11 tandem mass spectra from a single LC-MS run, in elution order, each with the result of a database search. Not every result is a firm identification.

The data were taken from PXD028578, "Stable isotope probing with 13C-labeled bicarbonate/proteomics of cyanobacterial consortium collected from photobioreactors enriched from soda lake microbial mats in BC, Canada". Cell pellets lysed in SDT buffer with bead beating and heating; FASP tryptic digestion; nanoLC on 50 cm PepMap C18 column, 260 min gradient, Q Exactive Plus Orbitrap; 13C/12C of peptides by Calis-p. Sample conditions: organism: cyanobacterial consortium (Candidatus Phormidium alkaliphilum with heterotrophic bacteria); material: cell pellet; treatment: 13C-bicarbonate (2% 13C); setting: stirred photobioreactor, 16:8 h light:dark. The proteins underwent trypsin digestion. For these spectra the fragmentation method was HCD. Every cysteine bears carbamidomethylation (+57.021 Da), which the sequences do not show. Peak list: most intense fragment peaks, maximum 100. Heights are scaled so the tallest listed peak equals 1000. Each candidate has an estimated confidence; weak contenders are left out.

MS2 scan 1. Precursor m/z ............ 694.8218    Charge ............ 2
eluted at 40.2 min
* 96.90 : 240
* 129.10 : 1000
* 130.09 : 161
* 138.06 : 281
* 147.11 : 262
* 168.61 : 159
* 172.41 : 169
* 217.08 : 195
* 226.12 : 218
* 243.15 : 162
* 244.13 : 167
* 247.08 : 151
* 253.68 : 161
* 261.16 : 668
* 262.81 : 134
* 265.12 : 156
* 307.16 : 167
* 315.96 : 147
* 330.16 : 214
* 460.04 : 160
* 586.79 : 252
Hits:
1) TDLESHEESVNK as its M+1 isotope: 80%
Fragment assignments:
mz,ion
129.10,y1-H2O
130.09,y1-NH3
147.11,y1
217.08,b2
243.15,y2-H2O
244.13,y2-NH3
261.16,y2
330.16,b3

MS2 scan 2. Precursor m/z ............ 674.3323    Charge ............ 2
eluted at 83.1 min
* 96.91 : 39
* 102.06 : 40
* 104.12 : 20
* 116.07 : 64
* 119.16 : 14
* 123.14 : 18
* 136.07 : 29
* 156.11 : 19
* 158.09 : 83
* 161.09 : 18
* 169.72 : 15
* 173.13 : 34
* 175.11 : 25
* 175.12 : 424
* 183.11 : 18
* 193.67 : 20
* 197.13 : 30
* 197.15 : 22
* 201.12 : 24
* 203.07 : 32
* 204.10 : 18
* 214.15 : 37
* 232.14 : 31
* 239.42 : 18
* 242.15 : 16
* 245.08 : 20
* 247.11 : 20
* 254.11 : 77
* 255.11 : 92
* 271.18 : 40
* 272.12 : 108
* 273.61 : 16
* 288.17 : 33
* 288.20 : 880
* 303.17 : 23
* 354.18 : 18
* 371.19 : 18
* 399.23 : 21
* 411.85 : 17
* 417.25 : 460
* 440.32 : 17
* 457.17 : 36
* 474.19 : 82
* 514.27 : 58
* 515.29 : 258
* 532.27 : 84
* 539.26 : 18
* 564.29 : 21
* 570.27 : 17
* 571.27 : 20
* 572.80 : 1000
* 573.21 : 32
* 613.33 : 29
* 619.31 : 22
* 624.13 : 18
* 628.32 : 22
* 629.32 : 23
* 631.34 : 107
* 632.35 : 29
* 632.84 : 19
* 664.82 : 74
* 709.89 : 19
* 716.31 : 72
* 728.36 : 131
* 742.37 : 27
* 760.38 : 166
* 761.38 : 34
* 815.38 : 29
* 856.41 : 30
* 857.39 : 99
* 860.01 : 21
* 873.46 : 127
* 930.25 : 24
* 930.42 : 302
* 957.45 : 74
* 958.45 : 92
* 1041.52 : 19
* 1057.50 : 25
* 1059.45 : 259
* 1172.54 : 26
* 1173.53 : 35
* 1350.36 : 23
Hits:
1) SDDRIEVDELR as its M+1 isotope: 99%
PTMs: none
Calculated mass: 1345.6474 Da
Bond coverage: 9 of 10
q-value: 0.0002
Order not shown by the fragments: S1-D2
Fragment assignments:
mz,ion
102.06,E immonium
158.09,y1-NH3
175.12,y1
203.07,b2
245.08,int(DE)
271.18,y2-NH3
288.20,y2
399.23,y3-H2O
417.25,y3
457.17,b4-NH3
474.19,b4
514.27,y4-H2O
515.29,y8++
532.27,y4
564.29,y9-NH3++
572.80,y9++
613.33,y5-H2O
631.34,y5
664.82,p-H2O++
716.31,b6
742.37,y6-H2O
760.38,y6
815.38,b7
873.46,y7
930.42,b8
1059.45,b9
1172.54,b10
1173.53,b10 iso1

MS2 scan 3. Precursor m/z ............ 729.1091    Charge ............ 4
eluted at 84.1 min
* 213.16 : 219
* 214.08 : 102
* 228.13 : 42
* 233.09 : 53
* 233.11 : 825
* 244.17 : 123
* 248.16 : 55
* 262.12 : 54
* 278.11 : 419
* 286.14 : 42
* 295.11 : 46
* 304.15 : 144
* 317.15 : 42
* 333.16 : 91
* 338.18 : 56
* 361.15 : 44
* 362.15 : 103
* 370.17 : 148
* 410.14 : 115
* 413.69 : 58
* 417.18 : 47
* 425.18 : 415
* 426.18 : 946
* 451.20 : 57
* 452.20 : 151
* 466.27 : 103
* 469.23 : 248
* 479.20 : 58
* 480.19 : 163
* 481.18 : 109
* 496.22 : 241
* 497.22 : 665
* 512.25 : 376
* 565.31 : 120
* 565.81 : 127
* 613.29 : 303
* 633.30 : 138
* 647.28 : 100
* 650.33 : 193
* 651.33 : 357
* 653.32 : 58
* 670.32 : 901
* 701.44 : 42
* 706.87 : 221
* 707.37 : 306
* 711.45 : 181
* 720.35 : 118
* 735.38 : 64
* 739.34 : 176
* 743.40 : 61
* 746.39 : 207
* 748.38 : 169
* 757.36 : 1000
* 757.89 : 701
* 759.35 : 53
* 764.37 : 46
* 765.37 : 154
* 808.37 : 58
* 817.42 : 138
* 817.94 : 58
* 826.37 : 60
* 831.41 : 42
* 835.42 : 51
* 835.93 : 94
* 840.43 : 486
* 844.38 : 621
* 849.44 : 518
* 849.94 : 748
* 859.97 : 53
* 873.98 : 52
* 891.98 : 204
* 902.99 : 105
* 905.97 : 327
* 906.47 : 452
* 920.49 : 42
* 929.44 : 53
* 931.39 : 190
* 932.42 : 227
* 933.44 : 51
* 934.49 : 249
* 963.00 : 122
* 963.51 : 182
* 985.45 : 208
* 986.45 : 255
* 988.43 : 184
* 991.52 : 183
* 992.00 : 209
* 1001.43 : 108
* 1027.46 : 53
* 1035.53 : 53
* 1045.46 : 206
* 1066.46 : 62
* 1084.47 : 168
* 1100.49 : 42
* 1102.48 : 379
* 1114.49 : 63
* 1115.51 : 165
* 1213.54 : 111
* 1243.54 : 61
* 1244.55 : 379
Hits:
1) RVTEM[Oxidation]IVQRPGETPSLGGGSSSGTSSYR as its M+1 isotope: 99%
PTMs: oxidation on M5
Calculated mass: 2911.4094 Da
Bond coverage: 15 of 27
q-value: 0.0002
Order not shown by the fragments: R1-M5, V7-R9, P10-E12, T13-S15, Y27-R28
Fragment assignments:
mz,ion
228.13,int(LGG)
286.14,int(TPS)
317.15,b5++
338.18,y2
370.17,y7-H2O++
413.69,y8-H2O++
512.25,y4
565.31,b9++
565.81,b9++ iso1
613.29,y5
633.30,b5
670.32,y6
706.87,b12++
707.37,b12++ iso1
739.34,y7-H2O
746.39,b6
748.38,b22+++
757.36,y7
826.37,y8-H2O
840.43,b15-H2O++
844.38,y8
849.44,b15++
849.94,b15++ iso1
905.97,b16++
906.47,b16++ iso1
934.49,b17++
963.00,b18++
963.51,b18++ iso1
988.43,y10
991.52,b19++
1045.46,y11
1084.47,y12-H2O
1102.48,y12

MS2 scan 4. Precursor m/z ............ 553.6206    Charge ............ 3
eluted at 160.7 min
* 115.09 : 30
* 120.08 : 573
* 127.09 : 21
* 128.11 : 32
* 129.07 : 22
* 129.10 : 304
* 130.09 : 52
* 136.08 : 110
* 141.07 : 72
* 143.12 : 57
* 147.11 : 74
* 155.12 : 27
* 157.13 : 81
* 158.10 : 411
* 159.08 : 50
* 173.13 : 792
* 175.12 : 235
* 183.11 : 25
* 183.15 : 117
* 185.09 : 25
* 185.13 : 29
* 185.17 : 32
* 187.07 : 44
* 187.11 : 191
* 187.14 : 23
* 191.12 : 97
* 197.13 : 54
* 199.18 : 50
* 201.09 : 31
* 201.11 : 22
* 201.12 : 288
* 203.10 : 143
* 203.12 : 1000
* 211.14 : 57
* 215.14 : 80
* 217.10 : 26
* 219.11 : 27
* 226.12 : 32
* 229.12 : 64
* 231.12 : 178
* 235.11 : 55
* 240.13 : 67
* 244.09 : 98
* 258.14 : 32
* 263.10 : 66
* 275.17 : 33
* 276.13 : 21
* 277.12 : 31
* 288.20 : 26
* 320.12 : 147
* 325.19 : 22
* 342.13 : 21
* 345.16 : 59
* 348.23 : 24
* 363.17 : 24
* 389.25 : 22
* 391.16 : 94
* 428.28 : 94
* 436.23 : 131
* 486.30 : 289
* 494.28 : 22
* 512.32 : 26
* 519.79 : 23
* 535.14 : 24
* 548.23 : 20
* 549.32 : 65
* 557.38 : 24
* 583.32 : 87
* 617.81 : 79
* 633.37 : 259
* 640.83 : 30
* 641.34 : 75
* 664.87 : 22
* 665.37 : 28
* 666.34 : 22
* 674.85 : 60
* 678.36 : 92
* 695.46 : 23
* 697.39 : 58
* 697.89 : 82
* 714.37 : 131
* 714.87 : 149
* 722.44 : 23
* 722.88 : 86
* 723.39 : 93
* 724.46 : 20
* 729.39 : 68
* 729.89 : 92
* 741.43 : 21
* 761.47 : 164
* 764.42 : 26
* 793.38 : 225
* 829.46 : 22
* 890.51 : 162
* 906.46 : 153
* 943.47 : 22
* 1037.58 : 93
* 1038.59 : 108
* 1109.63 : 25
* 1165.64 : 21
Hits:
1) MVFDGAFEKFPTLR as its M+1 isotope: 99%
PTMs: none
Calculated mass: 1656.8334 Da
Bond coverage: 11 of 13
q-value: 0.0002
Order not shown by the fragments: M1-V2, G5-A6
Fragment assignments:
mz,ion
120.08,F immonium
175.12,y1
203.12,a2
231.12,b2
244.09,int(DGA)
276.13,int(GAF)
288.20,y2
320.12,int(FDG)
389.25,y3
391.16,int(FDGA)
486.30,y4
583.32,y10++
633.37,y5
640.83,y11++
641.34,y11++ iso1
714.37,y12++
714.87,y12++ iso1
761.47,y6
890.51,y7
1037.58,y8
1038.59,y8 iso1
1165.64,y10

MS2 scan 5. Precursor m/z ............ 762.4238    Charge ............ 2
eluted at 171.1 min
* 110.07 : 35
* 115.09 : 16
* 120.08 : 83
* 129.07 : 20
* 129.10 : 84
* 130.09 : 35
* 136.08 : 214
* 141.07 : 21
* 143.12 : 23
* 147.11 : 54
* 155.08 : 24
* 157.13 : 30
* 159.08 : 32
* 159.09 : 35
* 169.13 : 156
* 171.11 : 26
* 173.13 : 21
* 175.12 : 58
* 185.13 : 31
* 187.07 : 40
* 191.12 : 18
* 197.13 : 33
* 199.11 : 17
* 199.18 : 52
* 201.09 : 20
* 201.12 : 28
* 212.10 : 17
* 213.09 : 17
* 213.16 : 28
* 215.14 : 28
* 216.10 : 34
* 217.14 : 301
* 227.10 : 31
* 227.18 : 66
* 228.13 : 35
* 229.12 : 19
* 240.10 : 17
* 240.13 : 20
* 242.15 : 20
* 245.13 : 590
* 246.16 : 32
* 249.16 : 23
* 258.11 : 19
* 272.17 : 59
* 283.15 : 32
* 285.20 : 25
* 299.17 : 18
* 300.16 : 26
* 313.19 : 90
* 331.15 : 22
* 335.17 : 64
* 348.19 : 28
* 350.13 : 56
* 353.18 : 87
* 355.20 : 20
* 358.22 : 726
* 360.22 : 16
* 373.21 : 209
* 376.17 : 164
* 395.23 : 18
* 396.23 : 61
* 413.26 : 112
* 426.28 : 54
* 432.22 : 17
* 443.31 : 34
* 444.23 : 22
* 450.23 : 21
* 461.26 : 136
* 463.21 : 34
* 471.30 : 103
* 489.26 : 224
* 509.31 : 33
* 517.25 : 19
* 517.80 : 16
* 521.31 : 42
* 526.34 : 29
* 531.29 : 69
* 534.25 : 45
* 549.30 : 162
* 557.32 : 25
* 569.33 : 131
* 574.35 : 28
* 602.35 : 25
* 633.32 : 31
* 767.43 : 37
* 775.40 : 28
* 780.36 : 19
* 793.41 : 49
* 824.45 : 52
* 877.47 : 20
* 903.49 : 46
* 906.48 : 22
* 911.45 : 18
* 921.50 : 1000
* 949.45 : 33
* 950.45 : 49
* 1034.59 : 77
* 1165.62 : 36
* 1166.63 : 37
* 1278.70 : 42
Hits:
1) LMLMIPGPTPVPEK as its M+1 isotope: 99%
PTMs: none
Calculated mass: 1521.8299 Da
Bond coverage: 9 of 13
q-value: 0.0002
Order not shown by the fragments: L1-M2, P8-T9, P10-V11, P12-E13
Fragment assignments:
mz,ion
129.10,y1-H2O
130.09,y1-NH3
147.11,y1
155.08,int(PG)
169.13,int(PV-CO)
171.11,int(PT-CO)
197.13,int(PV)
199.11,int(PT)
217.14,a2
227.10,int(PE)
245.13,b2
353.18,int(PGPT)
355.20,y3-H2O
358.22,b3
373.21,y3
376.17,int(MLM)
395.23,int(PTPV)
450.23,int(PGPTP)
461.26,y9++
489.26,b4
517.80,y10++
549.30,int(PGPTPV)
569.33,y5
574.35,a5
602.35,b5
767.43,y7
824.45,y8
903.49,y9-H2O
921.50,y9
1034.59,y10
1165.62,y11
1166.63,y11 iso1
1278.70,y12

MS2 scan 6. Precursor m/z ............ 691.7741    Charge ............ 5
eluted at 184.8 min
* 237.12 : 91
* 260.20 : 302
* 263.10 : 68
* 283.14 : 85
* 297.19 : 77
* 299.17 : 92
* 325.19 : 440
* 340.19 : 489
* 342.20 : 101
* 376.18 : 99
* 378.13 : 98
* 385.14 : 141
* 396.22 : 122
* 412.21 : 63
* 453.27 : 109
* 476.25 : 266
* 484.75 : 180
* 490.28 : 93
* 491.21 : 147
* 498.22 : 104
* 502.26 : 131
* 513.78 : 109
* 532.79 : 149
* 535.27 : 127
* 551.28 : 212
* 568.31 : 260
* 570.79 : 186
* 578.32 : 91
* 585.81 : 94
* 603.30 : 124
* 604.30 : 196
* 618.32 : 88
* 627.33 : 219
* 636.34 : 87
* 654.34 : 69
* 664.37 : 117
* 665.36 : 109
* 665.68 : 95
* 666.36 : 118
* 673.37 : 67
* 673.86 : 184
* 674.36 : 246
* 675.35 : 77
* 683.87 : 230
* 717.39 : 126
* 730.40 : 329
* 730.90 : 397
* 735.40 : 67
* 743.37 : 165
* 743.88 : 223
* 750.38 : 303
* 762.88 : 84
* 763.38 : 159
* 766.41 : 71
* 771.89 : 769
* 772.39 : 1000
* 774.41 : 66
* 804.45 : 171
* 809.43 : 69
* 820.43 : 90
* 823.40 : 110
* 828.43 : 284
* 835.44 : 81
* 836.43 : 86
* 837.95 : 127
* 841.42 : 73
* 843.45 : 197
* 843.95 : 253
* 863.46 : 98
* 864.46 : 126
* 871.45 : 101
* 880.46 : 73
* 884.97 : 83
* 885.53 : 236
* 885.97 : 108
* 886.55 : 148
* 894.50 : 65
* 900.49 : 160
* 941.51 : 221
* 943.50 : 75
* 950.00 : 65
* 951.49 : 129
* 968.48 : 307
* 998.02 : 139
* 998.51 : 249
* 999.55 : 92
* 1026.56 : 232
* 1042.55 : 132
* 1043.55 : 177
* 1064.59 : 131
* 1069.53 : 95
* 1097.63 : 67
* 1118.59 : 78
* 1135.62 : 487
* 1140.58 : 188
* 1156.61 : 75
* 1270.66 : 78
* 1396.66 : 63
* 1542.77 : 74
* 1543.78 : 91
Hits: none found

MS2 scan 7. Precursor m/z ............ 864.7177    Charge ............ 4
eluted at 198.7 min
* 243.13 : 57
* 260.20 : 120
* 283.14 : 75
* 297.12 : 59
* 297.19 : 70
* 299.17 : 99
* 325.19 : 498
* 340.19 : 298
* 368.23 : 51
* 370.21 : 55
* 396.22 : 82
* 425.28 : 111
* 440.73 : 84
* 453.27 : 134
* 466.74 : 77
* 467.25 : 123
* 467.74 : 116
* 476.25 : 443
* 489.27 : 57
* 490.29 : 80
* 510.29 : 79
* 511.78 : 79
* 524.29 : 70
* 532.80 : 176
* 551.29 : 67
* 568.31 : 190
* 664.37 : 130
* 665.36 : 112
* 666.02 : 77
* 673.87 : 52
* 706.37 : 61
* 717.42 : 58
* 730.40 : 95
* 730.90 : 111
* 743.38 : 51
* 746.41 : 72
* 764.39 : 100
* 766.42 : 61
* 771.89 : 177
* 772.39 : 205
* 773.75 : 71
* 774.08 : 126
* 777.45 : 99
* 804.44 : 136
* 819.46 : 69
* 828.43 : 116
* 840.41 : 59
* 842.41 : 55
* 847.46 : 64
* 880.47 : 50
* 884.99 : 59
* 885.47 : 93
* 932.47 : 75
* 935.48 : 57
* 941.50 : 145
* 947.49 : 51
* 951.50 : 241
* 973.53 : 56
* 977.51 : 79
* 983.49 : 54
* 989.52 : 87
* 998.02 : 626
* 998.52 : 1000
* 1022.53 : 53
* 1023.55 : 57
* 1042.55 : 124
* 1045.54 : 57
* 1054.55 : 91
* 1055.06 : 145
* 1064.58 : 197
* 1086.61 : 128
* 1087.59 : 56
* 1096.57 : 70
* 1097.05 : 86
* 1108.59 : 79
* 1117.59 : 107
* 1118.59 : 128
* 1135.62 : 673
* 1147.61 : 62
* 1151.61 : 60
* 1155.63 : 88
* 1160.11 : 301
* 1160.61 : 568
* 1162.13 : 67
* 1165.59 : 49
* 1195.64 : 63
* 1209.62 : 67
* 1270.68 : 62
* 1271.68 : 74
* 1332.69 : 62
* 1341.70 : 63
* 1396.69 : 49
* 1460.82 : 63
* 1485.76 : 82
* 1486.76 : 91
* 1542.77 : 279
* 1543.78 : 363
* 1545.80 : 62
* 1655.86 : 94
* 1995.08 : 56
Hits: no reliable match

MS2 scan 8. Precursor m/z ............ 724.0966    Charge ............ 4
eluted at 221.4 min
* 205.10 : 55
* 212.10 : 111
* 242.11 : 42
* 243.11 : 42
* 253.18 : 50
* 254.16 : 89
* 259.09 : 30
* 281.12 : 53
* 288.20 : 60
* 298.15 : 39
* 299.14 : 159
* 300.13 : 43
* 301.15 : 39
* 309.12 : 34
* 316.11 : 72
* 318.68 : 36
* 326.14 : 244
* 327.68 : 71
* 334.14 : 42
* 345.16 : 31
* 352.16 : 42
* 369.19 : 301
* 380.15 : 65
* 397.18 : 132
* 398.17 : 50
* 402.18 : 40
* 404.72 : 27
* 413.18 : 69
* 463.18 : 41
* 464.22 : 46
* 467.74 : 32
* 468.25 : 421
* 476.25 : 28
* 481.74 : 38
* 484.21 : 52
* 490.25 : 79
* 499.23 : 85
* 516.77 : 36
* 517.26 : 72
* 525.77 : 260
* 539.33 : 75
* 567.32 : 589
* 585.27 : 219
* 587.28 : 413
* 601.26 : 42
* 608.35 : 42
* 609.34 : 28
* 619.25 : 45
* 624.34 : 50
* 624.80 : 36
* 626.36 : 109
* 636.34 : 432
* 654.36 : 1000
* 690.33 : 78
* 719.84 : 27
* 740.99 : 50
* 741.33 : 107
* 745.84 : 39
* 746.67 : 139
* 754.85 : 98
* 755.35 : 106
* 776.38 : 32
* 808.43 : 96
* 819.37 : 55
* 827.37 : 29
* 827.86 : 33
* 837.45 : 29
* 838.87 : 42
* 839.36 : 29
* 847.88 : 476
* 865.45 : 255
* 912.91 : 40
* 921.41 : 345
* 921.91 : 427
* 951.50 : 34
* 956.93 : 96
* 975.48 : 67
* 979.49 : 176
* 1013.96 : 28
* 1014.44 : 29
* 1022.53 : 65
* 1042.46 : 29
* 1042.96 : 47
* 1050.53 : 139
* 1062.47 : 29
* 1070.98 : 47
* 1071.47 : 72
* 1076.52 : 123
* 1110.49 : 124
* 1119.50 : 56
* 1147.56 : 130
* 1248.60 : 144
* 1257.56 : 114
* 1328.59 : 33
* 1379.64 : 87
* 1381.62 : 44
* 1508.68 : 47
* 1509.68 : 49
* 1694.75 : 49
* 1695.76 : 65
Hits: unassigned

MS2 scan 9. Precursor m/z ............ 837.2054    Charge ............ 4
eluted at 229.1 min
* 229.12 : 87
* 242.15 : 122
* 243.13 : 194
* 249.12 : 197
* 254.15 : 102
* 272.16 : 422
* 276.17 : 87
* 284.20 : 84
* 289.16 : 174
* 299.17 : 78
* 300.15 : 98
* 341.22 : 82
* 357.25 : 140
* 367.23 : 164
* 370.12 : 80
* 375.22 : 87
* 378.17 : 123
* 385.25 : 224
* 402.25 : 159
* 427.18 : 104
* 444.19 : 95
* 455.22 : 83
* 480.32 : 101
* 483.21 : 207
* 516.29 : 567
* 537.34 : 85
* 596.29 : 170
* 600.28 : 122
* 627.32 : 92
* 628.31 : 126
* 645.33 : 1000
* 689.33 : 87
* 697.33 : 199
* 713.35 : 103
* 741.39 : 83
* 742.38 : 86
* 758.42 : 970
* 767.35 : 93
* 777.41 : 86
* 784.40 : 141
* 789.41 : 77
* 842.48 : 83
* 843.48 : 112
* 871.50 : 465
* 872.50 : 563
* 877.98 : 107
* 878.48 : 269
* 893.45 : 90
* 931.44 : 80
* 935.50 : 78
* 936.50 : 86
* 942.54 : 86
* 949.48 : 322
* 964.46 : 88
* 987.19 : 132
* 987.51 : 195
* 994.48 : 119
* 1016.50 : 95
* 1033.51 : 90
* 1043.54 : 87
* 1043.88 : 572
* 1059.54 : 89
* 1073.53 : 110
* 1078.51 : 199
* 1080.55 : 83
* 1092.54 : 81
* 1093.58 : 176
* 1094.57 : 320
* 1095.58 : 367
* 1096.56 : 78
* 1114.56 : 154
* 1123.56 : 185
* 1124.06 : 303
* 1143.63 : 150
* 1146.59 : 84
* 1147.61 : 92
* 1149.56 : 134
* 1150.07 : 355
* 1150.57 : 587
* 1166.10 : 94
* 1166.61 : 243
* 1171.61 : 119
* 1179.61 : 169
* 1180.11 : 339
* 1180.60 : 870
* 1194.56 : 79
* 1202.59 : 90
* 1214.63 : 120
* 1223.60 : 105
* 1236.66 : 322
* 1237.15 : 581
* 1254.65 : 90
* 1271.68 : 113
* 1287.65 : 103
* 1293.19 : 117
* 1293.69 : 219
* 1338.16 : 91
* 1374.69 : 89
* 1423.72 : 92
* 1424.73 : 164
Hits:
1) TIGLLGLTFKPDTDDM[Oxidation]RDAPSLVLIENLNR as its M+2 isotope: 90%
PTMs: oxidation on M16
Calculated mass: 3342.7493 Da
Bond coverage: 13 of 29
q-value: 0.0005
Order not shown by the fragments: T1-I2, G6-F9, P11-D14, D15-V23, N29-R30
Fragment assignments:
mz,ion
243.13,int(IE)
249.12,int(TF)
254.15,b3-H2O
272.16,b3
276.17,int(FK)
284.20,int(IGL)
289.16,y2
341.22,int(GLLG)
357.25,a4
367.23,b4-H2O
385.25,b4
402.25,y3
480.32,b5-H2O
516.29,y4
537.34,b6-H2O
627.32,y5-H2O
628.31,y5-NH3
645.33,y5
741.39,y6-NH3
758.42,y6
871.50,y7
872.50,y7 iso1
936.50,y16++
949.48,y25+++
987.19,y26+++
994.48,b18-H2O++
1043.88,y28+++
1150.57,y20++
1214.63,y21++
1237.15,b23++
1293.69,b24++
1423.72,y25++

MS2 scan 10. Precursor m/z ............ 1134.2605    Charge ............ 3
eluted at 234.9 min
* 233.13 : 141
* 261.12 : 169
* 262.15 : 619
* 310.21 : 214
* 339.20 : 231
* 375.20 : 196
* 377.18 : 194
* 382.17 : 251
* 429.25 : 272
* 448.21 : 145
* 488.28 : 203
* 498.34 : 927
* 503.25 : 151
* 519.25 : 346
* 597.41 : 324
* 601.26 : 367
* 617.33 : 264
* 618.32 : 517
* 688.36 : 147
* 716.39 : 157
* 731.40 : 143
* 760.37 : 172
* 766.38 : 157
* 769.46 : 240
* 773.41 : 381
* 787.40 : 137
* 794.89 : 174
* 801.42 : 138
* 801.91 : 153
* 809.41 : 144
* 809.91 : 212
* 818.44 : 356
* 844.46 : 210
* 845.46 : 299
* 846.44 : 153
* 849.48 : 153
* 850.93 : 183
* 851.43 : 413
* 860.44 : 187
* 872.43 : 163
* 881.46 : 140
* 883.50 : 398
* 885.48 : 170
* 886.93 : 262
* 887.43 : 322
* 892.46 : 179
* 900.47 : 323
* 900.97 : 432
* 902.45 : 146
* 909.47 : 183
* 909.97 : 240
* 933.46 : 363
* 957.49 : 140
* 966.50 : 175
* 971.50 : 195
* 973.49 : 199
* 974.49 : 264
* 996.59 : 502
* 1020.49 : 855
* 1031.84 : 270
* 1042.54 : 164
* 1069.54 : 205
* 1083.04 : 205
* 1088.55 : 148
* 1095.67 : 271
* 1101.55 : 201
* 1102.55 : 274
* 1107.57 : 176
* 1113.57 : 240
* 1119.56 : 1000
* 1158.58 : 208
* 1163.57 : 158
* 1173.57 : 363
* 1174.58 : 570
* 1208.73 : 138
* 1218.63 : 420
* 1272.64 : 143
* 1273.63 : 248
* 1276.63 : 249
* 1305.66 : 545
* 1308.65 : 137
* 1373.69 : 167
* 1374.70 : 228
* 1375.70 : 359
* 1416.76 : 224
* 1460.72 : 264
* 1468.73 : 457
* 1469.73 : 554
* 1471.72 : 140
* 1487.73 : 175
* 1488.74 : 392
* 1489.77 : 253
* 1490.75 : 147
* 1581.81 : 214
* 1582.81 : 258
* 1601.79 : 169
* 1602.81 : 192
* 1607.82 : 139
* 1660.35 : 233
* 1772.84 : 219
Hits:
1) IGPGSLIEN[Deamidated]SHIGENVTVLYSVVSDSIVAADSR as its M+1 isotope: 60%
2) IGPGSLIENSHIGEN[Deamidated]VTVLYSVVSDSIVAADSR as its M+1 isotope: 15%
3) IGPGSLIENSHIGENVTVLYSVVSDSIVAADSR as its M+2 isotope: 10%
Either deamidation, or the instrument picked a heavier isotope.
Fragment assignments for the first candidate:
mz,ion
262.15,y2
377.18,y3
448.21,y4
519.25,y5
618.32,y6
731.40,y7
760.37,b15++
801.42,y8-NH3
809.91,b16++
818.44,y8
851.43,b17-H2O++
860.44,b17++
900.97,b18-H2O++
909.97,b18++
933.46,y9
957.49,b19-H2O++
966.50,b19++
1020.49,y10
1083.04,b21-NH3++
1088.55,b11-H2O
1101.55,y11-H2O
1102.55,y11-NH3
1119.56,y11
1218.63,y12
1276.63,b13
1305.66,y13
1308.65,y25-NH3++
1468.73,y14
1469.73,y14 iso1
1581.81,y15
1582.81,y15 iso1
1601.79,b16-NH3
1602.81,b16-NH3 iso1

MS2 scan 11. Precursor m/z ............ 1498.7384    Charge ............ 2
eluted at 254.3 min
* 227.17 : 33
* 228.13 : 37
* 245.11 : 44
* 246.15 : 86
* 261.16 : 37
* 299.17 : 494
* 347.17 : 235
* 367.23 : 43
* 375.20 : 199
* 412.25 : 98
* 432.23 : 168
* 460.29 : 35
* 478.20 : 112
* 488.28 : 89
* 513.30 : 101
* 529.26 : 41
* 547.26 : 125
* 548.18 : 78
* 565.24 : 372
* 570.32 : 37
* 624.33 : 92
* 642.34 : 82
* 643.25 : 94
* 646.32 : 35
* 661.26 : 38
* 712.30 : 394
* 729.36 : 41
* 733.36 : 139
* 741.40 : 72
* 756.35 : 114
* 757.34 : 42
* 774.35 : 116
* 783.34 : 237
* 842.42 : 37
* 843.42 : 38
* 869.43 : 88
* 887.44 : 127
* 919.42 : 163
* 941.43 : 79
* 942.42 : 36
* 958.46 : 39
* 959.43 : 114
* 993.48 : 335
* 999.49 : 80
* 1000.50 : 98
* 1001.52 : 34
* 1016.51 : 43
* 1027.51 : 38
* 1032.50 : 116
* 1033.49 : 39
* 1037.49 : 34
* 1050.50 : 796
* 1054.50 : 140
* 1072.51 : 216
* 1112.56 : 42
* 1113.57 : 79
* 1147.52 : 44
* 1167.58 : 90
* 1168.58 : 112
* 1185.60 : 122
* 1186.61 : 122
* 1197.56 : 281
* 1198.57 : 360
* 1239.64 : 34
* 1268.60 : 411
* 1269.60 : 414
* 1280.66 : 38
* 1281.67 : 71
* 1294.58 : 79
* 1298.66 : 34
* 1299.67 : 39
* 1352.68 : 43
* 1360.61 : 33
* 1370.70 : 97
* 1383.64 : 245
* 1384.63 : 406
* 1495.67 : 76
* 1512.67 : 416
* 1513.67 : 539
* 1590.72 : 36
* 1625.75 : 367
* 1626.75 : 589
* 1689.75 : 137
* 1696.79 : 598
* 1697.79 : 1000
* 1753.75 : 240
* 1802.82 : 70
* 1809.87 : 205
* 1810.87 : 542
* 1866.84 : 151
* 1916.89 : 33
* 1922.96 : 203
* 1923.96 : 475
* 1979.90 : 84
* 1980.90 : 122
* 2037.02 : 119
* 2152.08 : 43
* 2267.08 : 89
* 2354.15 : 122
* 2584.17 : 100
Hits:
1) FLNIVENWLLGCLEM[Oxidation]DLGESVDWAR as its M+1 isotope: 90%
PTMs: oxidation on M15
Calculated mass: 2994.4256 Da
Bond coverage: 15 of 24
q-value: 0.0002
Order not shown by the fragments: F1-L2, V5-W8, G11-L13, E14-M15, G18-E19, A24-R25
Fragment assignments:
mz,ion
246.15,y2
261.16,b2
375.20,b3
432.23,y3
460.29,a4
488.28,b4
547.26,y4
570.32,b5-NH3
646.32,y5
712.30,y12++
733.36,y6
919.42,y8
999.49,b8-NH3
1016.51,b8
1032.50,y9
1112.56,b9-NH3
1147.52,y10
1753.75,y15
1802.82,y16-CH4SO
1866.84,y16
1979.90,y17
1980.90,y17 iso1